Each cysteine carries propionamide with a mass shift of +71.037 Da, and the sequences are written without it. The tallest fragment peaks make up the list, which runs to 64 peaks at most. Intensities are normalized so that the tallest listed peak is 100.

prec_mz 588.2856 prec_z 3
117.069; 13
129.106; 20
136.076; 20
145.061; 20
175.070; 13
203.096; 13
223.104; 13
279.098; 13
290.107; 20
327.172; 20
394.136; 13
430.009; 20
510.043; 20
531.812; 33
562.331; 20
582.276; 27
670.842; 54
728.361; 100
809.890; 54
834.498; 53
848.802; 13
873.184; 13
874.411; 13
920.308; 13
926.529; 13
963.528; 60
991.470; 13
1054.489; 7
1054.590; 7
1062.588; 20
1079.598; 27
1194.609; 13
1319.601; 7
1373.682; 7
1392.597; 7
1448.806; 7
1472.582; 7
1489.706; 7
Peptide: GSYDDYVEGLRVFDK
Conf.: fairly high
Modifications: none; Calculated mass: 1761.8210 Da; Share of listed intensity explained: 52%; Backbone bonds with an ion: 6 of 14; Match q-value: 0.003
Fragment assignments:
- y7, 834.498
- y8, 963.528
- y9, 1062.588
- y11(2+), 670.842
- y12(2+), 728.361
- y13(2+), 809.890
- b2, 145.061
- p-H2O(3+), 582.276
- YD internal, 279.098
- Y immonium, 136.076

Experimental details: The sample was obtained from Dicentrarchus labrax. Protease for the digest: trypsin. These spectra were measured on TripleTOF 5600.